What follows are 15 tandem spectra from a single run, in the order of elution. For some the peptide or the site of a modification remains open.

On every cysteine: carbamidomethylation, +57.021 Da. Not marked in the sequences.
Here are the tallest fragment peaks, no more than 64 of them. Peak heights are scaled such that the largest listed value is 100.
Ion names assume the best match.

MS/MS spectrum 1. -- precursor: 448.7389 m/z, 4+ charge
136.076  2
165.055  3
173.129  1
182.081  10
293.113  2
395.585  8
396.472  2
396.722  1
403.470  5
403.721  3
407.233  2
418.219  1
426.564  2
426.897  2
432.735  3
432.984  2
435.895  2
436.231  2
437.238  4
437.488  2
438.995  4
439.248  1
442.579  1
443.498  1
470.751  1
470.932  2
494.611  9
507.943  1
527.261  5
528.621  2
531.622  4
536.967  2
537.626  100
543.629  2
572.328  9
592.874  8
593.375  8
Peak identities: y1 (182.081), b12³⁺ (470.932), b13³⁺ (494.611), b14³⁺ (537.626), y2-H2O (293.113), immonium Y (136.076)
Proposed peptides:
1. RAKIDELRKANDAEY	weak
Observed mass: 1790.926 Da

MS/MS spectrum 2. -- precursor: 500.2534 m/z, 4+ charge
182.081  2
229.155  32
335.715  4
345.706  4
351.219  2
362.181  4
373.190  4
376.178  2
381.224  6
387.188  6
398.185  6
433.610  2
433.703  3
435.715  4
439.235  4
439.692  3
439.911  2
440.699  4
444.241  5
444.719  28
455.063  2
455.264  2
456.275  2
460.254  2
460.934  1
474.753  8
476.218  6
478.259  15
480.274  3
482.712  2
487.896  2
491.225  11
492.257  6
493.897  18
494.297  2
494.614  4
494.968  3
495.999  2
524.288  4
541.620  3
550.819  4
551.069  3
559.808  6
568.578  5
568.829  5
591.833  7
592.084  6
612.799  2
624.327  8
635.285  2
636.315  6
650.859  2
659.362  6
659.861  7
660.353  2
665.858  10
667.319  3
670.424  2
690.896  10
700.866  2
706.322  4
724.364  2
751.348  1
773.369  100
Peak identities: y8²⁺ (439.235), y9²⁺ (474.753), y10²⁺ (524.288), y11²⁺ (559.808), y12²⁺ (624.327), b7 (751.348), b7²⁺ (376.178), b8²⁺ (440.699), b9²⁺ (476.218), precursor-NH3⁴⁺ (495.999)
Proposed peptides:
1. RGHEDGVEAVAASPSGRRF	strong
Modifications: none | Matched intensity: 11% | Observed mass: 1996.984 Da

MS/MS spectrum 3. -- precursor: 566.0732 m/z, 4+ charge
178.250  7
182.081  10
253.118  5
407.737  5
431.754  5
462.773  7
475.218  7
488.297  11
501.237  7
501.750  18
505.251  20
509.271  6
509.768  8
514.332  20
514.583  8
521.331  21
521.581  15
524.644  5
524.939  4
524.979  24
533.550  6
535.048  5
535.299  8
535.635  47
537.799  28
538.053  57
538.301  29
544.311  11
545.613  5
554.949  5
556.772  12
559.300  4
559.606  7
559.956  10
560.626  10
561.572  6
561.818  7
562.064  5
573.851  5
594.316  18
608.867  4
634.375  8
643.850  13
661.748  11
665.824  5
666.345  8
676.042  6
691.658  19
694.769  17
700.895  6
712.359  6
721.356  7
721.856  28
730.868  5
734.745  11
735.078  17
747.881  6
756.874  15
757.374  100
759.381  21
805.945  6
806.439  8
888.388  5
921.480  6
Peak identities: y12²⁺ (594.316), y13²⁺ (643.850), y16²⁺ (805.945), b8²⁺ (431.754), b9²⁺ (488.297), b12²⁺ (608.867), b17³⁺ (544.311), b6-NH3 (634.375), b15-NH3²⁺ (700.895), precursor-H2O⁴⁺ (561.572), precursor-NH3⁴⁺ (561.818), precursor-NH3⁴⁺ iso1 (562.064)
Proposed peptides:
1. RRIPGAPNLVAASGGGRQRQSL	strong
Modifications: none | Matched intensity: 12% | Taxon: Chlamydomonas reinhardtii | Observed mass: 2260.264 Da

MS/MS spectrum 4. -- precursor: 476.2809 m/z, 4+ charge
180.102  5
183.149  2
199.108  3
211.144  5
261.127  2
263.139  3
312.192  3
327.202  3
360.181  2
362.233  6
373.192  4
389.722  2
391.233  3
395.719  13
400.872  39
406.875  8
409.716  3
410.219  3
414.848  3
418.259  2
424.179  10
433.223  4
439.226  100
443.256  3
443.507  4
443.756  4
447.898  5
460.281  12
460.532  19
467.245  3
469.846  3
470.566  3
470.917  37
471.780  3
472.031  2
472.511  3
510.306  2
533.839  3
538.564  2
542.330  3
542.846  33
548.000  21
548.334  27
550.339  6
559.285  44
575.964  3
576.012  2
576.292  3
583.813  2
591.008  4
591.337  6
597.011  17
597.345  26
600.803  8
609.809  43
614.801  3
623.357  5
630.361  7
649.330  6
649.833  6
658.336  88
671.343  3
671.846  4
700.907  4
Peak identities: y10²⁺ (542.846), y10³⁺ (362.233), y13²⁺ (700.907), y14³⁺ (510.306), y15³⁺ (548.000), y16³⁺ (597.011), b2 (261.127), b6²⁺ (360.181), b7²⁺ (409.716), b16³⁺ (591.008), y10-H2O²⁺ (533.839), precursor-CH4SO⁴⁺ (460.281), precursor-H2O⁴⁺ (471.780), precursor-CH4SO⁴⁺ iso1 (460.532), precursor-H2O⁴⁺ iso1 (472.031), y15³⁺ iso1 (548.334), b16³⁺ iso1 (591.337), y16³⁺ iso1 (597.345)
Proposed peptides:
1. LM[+15.9949]IKGCVPGTKKRAITL	strong
Modifications: oxidation on M2 | Matched intensity: 27% | Observed mass: 1901.094 Da

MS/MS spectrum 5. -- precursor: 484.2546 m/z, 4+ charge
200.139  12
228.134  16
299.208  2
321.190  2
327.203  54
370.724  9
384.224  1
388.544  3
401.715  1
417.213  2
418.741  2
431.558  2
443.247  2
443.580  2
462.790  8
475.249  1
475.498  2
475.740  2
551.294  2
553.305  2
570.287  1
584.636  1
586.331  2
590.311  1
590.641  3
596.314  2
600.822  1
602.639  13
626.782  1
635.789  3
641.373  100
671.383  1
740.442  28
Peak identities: y9³⁺ (388.544), y10³⁺ (431.558), y14³⁺ (570.287), y15³⁺ (602.639), b3 (327.203), b15³⁺ (590.311), a3 (299.208)
Proposed peptides:
1. KPTLSDEERDRELAKF	weak
Observed mass: 1932.989 Da

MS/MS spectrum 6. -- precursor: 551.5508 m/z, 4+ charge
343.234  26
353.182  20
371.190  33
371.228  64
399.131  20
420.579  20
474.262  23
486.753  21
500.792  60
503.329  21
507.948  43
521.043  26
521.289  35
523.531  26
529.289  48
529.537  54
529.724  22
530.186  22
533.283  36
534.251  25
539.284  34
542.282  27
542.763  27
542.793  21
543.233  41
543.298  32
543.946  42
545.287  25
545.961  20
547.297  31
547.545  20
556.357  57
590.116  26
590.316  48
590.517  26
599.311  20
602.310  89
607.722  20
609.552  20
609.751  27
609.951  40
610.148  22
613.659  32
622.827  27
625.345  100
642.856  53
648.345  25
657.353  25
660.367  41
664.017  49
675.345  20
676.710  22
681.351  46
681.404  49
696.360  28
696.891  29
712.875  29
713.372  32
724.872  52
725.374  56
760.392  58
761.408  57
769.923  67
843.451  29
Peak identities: y4 (503.329), y9²⁺ (500.792), y11²⁺ (622.827), y12²⁺ (696.360), y13²⁺ (724.872), y14²⁺ (760.392), b5 (556.357), b11²⁺ (602.310), precursor-NH3⁴⁺ (547.297), precursor-NH3⁴⁺ iso1 (547.545), y13²⁺ iso1 (725.374)
Proposed peptides:
1. RSLAKQAGFEDPATEVSKRL	strong
Modifications: none | Matched intensity: 22% | Taxon: Chlamydomonas reinhardtii | Observed mass: 2202.174 Da

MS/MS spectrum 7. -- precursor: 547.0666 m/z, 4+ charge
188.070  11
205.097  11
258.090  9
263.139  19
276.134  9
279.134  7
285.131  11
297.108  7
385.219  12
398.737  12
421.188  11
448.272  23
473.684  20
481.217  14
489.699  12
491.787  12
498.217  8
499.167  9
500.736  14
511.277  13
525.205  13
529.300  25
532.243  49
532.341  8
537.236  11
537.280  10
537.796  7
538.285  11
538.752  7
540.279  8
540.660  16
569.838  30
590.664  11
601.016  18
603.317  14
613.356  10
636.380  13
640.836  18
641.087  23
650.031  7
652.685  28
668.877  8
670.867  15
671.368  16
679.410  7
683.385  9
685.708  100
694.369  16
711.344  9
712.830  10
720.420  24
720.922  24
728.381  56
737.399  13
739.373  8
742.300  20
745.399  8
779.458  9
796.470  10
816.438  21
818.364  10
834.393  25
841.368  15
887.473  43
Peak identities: y2 (279.134), y12²⁺ (679.410), y14²⁺ (779.458), y16³⁺ (601.016), b3 (385.219), b17³⁺ (636.380)
Proposed peptides:
1. RLDDKSLNQVVGIKRLAPY	weak
Observed mass: 2184.237 Da

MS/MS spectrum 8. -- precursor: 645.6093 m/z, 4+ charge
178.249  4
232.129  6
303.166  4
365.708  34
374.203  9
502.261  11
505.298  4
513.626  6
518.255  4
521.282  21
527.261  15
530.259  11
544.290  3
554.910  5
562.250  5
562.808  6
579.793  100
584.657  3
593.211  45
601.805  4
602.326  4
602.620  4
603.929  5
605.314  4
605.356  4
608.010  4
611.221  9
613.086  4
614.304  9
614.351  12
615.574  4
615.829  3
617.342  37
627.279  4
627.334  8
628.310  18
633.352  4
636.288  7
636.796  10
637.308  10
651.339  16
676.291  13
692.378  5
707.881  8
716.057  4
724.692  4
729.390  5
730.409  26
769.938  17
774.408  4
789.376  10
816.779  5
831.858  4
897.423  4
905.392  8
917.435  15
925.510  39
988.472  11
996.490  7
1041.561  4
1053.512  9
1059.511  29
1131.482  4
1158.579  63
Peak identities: y5 (505.298), y7 (633.352), y8 (730.409), y8²⁺ (365.708), y11 (1041.561), y11²⁺ (521.282), b14²⁺ (769.938), b14³⁺ (513.626), b17²⁺ (925.510), b17³⁺ (617.342), b20³⁺ (692.378), b21³⁺ (716.057), b24³⁺ (816.779), int. SSK (303.166), int. ASSK (374.203)
Proposed peptides:
1. IDIRAIREKEASGVPDVPGAASSKL	strong
Modifications: none | Matched intensity: 28% | Observed mass: 2578.408 Da

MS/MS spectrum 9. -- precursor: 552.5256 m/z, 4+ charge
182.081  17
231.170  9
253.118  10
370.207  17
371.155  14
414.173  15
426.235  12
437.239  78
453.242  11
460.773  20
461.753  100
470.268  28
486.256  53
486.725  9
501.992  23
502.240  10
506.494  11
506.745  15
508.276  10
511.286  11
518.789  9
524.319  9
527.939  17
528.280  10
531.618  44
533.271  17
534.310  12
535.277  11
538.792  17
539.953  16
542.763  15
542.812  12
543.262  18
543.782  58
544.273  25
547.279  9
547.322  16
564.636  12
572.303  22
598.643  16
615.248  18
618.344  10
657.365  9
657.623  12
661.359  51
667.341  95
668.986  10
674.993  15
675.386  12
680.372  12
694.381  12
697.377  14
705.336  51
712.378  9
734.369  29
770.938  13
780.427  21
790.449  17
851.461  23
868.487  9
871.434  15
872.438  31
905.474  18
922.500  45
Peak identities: y5 (414.173), y8 (615.248), y24³⁺ (674.993), y24⁴⁺ (506.494), b13²⁺ (618.344), b15²⁺ (697.377), b11-NH3²⁺ (538.792), y24⁴⁺ iso1 (506.745)
Proposed peptides:
1. LAPIRAAEAAEAAASGAAGGSGSGGH	weak
Observed mass: 2206.073 Da

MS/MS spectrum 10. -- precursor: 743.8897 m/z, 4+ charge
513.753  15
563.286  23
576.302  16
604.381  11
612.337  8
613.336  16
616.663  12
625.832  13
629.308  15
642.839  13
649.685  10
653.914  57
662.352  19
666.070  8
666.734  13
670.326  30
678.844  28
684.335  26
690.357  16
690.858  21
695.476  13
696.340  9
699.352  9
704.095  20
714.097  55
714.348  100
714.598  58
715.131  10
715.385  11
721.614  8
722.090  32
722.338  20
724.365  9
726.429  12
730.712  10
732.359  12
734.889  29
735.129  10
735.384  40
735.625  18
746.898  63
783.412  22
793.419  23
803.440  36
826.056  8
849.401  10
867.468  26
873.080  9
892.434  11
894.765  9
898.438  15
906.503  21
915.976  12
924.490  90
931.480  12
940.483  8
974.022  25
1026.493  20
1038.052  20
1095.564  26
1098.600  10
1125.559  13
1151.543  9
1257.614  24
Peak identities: y10²⁺ (576.302), y11²⁺ (625.832), y12²⁺ (690.357), y13²⁺ (746.898), y14²⁺ (803.440), y15²⁺ (867.468), y16²⁺ (924.490), y16³⁺ (616.663), y17²⁺ (974.022), y17³⁺ (649.685), y18²⁺ (1038.052), y19²⁺ (1095.564), y19³⁺ (730.712), y26⁴⁺ (715.131), b7 (670.326), b8 (783.412), b9 (898.438), b10 (1026.493), b10²⁺ (513.753), b11 (1125.559), b11²⁺ (563.286), b13²⁺ (684.335), y16-NH3²⁺ (915.976), b14-NH3²⁺ (732.359), b18-NH3²⁺ (931.480), y12²⁺ iso1 (690.858), y26⁴⁺ iso1 (715.385)
Proposed peptides:
1. DGRVAGNIDQVNQILEVGSRQEGARKY	strong
Modifications: none | Matched intensity: 44% | Taxon: Chlamydomonas reinhardtii | Observed mass: 2971.530 Da

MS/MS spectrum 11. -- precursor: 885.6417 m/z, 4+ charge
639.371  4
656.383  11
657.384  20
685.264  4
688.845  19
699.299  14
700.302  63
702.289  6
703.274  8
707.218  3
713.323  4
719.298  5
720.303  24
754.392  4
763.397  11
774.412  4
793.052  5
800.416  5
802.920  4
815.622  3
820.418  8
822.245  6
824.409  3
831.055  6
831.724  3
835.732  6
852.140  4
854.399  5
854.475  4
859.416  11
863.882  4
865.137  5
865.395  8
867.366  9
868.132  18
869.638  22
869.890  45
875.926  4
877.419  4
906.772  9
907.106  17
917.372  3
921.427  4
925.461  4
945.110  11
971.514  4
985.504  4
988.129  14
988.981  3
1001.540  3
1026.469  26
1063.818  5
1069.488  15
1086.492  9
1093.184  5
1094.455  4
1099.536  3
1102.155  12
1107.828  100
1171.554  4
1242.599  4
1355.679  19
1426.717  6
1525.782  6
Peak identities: y14²⁺ (802.920), y17²⁺ (988.981), y20³⁺ (793.052), y21³⁺ (835.732), y22³⁺ (859.416), y24³⁺ (906.772), y25³⁺ (945.110), y26³⁺ (988.129), y27³⁺ (1026.469), y28³⁺ (1069.488), y29³⁺ (1107.828), b6 (707.218), b7 (822.245), precursor-CH4SO⁴⁺ (869.638), precursor-CH4SO⁴⁺ iso1 (869.890), y24³⁺ iso1 (907.106)
Proposed peptides:
1. AM[+15.9949]DEDEDAAAQRDEQEDVVNAM[+15.9949]SDRDVLEKL	strong
Modifications: oxidation on M2 and oxidation on M22 | Matched intensity: 43% | Taxon: Chlamydomonas reinhardtii | Observed mass: 3538.538 Da

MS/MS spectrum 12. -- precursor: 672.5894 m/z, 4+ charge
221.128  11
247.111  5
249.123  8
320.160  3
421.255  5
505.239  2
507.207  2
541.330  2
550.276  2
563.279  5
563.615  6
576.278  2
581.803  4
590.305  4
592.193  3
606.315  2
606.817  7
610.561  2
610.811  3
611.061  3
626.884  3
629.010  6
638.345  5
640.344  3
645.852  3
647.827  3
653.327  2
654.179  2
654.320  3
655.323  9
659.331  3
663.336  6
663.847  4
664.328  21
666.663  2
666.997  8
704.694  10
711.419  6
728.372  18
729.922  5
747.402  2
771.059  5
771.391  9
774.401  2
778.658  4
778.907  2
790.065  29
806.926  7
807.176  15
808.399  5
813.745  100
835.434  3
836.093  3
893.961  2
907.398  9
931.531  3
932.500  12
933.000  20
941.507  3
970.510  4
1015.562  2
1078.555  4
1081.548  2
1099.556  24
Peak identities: y14³⁺ (563.279), y17³⁺ (666.997), y18³⁺ (704.694), y19³⁺ (728.372), y20³⁺ (771.059), y21³⁺ (790.065), y22³⁺ (813.745), y22⁴⁺ (610.561), b2 (249.123), b3 (320.160), b5 (505.239), b6 (576.278), a2 (221.128), int. M[+15.9949]V (247.111), y14³⁺ iso1 (563.615), y22⁴⁺ iso1 (610.811), y22⁴⁺ iso2 (611.061), y20³⁺ iso1 (771.391)
Proposed peptides:
1. TFAGQALPVDLRERGM[+15.9949]VDAEGRPW	strong
Modifications: oxidation on M16 | Matched intensity: 48% | Taxon: Chlamydomonas reinhardtii | Observed mass: 2686.328 Da

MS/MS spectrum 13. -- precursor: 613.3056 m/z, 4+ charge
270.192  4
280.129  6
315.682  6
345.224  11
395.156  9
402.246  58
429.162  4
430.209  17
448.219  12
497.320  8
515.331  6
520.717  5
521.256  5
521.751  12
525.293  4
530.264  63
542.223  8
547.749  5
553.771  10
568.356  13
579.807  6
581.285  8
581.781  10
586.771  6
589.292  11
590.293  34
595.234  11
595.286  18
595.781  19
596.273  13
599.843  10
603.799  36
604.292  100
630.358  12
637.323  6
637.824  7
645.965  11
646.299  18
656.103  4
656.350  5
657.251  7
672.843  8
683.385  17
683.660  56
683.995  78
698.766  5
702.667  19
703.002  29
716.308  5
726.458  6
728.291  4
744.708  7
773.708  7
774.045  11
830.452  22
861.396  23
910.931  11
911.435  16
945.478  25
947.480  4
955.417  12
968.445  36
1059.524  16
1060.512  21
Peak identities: y3 (345.224), y4 (402.246), y5 (515.331), y6 (630.358), y6²⁺ (315.682), y11²⁺ (579.807), y12²⁺ (637.323), y13²⁺ (672.843), b10²⁺ (553.771), b11²⁺ (589.292), b16²⁺ (861.396), b17²⁺ (910.931), b18²⁺ (968.445), b18³⁺ (645.965), b19³⁺ (683.660), b20³⁺ (702.667), b22³⁺ (773.708), y2-H2O (270.192), y12²⁺ iso1 (637.824), b18³⁺ iso1 (646.299), b19³⁺ iso1 (683.995), b20³⁺ iso1 (703.002), b22³⁺ iso1 (774.045), b17²⁺ iso1 (911.435)
Proposed peptides:
1. AGDKTVYEEIADGKDEVDLGGRL	strong
Modifications: none | Matched intensity: 44% | Taxon: Chlamydomonas reinhardtii | Observed mass: 2449.193 Da

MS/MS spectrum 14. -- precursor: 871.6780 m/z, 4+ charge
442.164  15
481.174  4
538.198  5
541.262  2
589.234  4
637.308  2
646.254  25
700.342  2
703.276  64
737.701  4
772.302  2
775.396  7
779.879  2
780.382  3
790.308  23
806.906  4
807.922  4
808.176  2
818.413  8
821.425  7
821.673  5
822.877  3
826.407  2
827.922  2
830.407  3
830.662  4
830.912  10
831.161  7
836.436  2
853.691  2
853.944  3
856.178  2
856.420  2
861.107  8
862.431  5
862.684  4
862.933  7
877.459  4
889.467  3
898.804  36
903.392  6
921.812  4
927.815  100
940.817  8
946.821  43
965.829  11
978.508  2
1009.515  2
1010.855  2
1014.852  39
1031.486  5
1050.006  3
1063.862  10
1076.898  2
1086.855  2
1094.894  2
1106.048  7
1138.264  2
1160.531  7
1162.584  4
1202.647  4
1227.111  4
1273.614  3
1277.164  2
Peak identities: y3 (442.164), y4 (589.234), y5 (646.254), y6 (703.276), y7 (790.308), y8 (903.392), y9 (1031.486), y10 (1160.531), y11 (1273.614), y11²⁺ (637.308), b16²⁺ (827.922), b17²⁺ (877.459), b22²⁺ (1106.048), b22³⁺ (737.701), b23²⁺ (1162.584), b23³⁺ (775.396), b24²⁺ (1227.111), b24³⁺ (818.413), b25³⁺ (861.107), b26³⁺ (898.804), b27³⁺ (927.815), b28³⁺ (946.821), b29³⁺ (965.829), b30³⁺ (1014.852), b31³⁺ (1063.862), y7-H2O (772.302), int. GFM[+15.9949]E (481.174)
Proposed peptides:
1. TQNDNIKLAKDAGADVVGGDDLIEKISGGFM[+15.9949]EF	strong
Modifications: oxidation on M31 | Matched intensity: 77% | Taxon: Chlamydomonas reinhardtii | Observed mass: 3482.683 Da

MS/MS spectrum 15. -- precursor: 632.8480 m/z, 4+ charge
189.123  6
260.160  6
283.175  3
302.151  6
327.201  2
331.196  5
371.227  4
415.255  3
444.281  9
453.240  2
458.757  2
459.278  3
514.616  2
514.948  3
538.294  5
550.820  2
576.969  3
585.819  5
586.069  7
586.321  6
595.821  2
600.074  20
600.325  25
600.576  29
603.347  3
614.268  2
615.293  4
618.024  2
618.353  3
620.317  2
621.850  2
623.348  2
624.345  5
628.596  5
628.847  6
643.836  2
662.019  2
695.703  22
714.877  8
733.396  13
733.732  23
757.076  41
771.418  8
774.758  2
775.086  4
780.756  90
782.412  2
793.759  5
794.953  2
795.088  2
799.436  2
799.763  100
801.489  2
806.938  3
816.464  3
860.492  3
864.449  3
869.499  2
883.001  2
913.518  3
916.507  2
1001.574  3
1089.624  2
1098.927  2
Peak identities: y2 (189.123), y3 (260.160), y4 (331.196), y5 (444.281), y9 (801.489), y10 (916.507), y10²⁺ (458.757), y12²⁺ (550.820), y14²⁺ (621.850), b13²⁺ (643.836), b14³⁺ (453.240), b15²⁺ (714.877), b16²⁺ (771.418), b16³⁺ (514.616), b17²⁺ (806.938), b17³⁺ (538.294), b18²⁺ (864.449), b21³⁺ (662.019), b22³⁺ (695.703), b23³⁺ (733.396), b24³⁺ (757.076), b25³⁺ (780.756), b26³⁺ (799.763), precursor-NH3⁴⁺ (628.596), int. AALA (327.201), b16³⁺ iso1 (514.948), precursor-NH3⁴⁺ iso1 (628.847), b23³⁺ iso1 (733.732)
Proposed peptides:
1. AGKDTSSLDAAIRAALADGKATLAAGL	strong
Modifications: none | Matched intensity: 69% | Taxon: Chlamydomonas reinhardtii | Observed mass: 2527.363 Da

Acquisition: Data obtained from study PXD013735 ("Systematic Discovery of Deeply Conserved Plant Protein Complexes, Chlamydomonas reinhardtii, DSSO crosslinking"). The sample is from Chlamydomonas reinhardtii. Experimental condition: run type: fraction series; strain: UTEX 90; material: whole-cell native extract; treatment: DSSO crosslinking (0.5 mM, 1 hour); extract: size exclusion chromatography fraction of native extract; fraction: SEC fraction 14. Cleaved with chymotrypsin. Instrument: Orbitrap Fusion Lumos (fragmentation by CID).